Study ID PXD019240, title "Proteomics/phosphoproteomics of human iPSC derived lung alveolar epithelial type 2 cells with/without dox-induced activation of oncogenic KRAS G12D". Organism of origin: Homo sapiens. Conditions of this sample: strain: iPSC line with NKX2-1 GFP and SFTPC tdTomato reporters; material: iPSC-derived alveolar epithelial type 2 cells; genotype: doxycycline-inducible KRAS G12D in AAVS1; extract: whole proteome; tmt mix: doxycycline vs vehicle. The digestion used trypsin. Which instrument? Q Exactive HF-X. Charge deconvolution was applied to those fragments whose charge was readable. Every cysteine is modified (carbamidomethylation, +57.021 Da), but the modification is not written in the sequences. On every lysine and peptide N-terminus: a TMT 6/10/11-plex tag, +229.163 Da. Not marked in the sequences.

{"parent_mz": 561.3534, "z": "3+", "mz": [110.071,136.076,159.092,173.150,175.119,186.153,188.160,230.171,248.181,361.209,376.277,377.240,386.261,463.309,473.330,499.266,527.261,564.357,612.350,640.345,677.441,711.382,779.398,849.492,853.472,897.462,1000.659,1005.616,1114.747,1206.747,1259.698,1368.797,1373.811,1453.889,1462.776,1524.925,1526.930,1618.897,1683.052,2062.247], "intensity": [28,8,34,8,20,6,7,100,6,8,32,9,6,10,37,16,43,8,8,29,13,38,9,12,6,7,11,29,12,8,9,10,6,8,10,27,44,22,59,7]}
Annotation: 230.171 (cleaved tag); 376.277 (y1); 377.240 (b1); 564.357 (y3); 677.441 (y4); 849.492 (y6); 1005.616 (b5); 1206.747 (y7)
Top candidate: FVKGDISTK
Est. probability: 0.90
Molecular formula: C69[13C]12H135N14[15N]3O20 | Precursor error: +0.0 ppm | Explained intensity: 27% | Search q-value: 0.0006 | Source protein: Propionyl-CoA carboxylase alpha chain, mitochondrial (PCCA, P05165) | Residues: 494-502 | Organism: Homo sapiens | Measured neutral mass: 1681.038 Da | Stretches of unproven order: G4-D5, S7-T8